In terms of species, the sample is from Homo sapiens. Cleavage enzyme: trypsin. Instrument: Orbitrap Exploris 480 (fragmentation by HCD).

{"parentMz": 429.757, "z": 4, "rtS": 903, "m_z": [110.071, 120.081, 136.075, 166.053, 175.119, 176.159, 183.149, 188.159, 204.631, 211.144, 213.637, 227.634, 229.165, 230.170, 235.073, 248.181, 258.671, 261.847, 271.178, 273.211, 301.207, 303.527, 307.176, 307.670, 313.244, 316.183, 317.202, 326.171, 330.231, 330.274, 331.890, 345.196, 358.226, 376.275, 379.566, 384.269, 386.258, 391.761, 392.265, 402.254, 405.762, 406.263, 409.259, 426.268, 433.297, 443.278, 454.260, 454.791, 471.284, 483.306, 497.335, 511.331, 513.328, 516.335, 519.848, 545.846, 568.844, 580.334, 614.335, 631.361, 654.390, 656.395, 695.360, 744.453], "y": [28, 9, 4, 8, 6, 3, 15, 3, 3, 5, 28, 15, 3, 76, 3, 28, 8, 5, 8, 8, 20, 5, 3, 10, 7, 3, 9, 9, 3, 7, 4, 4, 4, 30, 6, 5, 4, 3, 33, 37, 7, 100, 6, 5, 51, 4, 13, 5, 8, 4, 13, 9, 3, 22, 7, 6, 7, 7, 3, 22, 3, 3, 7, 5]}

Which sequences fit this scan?
1. (+229.16)-SHK(+229.16)PLN(+0.98)M(+15.99)GK(+229.16): 99%

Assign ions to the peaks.
110.071 imm H, 227.634 b2^2, 230.170 cleaved tag, 271.178 b3^3, 303.527 b4^3, 317.202 b1, 326.171 int. PLN(+0.98), 376.275 y1, 379.566 b6^3, 406.263 b3^2, 426.268 a2, 433.297 y2, 454.260 b2, 454.791 b4^2, 511.331 b5^2, 516.335 y3-CH4SO, 568.844 b6^2, 580.334 y3, 631.361 y4-CH4SO, 695.360 y4

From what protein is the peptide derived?
Complement C4-A (C4A, P0C0L4), residues 615 to 623; the same sequence is also encoded elsewhere (other genes: 1).

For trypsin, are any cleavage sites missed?
Zero missed sites.

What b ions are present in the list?
b1, b2, b3, b4, b5 and b6.

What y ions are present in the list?
y1, y2, y3 and y4.